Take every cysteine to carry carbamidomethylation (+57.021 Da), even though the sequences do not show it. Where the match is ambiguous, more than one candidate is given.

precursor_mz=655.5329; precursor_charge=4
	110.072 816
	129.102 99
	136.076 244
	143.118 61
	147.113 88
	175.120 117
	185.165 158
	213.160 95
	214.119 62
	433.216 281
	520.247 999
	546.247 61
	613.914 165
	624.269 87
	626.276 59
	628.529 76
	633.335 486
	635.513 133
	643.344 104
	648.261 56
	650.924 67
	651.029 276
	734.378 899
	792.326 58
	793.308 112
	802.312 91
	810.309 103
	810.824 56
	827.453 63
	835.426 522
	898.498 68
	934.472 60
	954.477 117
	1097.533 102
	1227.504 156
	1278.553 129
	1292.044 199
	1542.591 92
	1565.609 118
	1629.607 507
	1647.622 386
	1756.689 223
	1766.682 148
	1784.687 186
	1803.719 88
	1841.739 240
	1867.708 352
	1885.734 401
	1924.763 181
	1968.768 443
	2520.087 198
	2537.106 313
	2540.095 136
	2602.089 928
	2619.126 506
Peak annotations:
175.120,y1 +R
433.216,y5
520.247,y6 +S
633.335,y7 +I
734.378,y8 +T
835.426,y9 +T
1647.622,b16
1784.687,b17 +H
1885.734,b18 +T
954.477,y10-18
1542.591,b15-18
1629.607,b16-18
1766.682,b17-18
1867.708,b18-18
1968.768,b19-18
1756.689,a17
651.029,precursor-18^4
214.119,NV internal
110.072,Imm-H
ID: M(ox)SGECAPNVSVSVSTSHTTISGGGSR and a calcium ion in place of two protons (+37.947 Da), position not fixed by the fragments
Confidence: tentative
Next best: none in contention

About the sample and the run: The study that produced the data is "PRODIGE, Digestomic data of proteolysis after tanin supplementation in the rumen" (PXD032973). The sample was prepared from Medicago x varia. Enzyme used for proteolysis: trypsin.